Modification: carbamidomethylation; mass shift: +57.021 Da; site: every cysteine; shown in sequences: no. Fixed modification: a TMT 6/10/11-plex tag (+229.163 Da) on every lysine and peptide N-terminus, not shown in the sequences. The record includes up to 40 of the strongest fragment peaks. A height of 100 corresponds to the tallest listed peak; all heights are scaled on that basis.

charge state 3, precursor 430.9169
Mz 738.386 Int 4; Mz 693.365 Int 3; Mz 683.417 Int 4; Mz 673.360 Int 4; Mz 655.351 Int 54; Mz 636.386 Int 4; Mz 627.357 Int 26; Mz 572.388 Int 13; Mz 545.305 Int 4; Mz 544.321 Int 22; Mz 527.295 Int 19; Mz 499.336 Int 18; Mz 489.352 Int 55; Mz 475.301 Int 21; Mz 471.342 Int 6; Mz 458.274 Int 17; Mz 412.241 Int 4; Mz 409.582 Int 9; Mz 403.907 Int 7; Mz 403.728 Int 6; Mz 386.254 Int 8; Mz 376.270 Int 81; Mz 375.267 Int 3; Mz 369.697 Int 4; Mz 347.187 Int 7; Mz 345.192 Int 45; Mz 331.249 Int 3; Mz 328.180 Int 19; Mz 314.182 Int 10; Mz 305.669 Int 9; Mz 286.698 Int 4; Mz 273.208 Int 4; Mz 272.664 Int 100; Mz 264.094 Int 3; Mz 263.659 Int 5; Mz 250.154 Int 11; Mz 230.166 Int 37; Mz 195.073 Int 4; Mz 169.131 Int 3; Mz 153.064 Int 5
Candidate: DLS(-h2o)QM(ox)LK
How sure: moderate
Measured neutral mass: 1289.729 Da
Peak annotations: {"tag ion": 230.166, "b1": 345.192, "y1": 376.270, "p-64^3+": 409.582, "b2": 458.274, "y2-18": 471.342, "y2": 489.352, "b3": 527.295, "y3-64": 572.388, "a4": 627.357, "y3": 636.386, "b4": 655.351, "b5-64": 738.386}

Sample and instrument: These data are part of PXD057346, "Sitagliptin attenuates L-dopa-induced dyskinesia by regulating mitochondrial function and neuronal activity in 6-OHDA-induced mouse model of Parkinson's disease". The biological material was derived from Mus musculus. Sample conditions: run type: fraction series; material: striatum; mixed conditions: vehicle + L-dopa and sitagliptin + L-dopa; fraction: fraction 01. The proteins were cleaved with trypsin. Which instrument and fragmentation? Orbitrap Exploris 240 and HCD.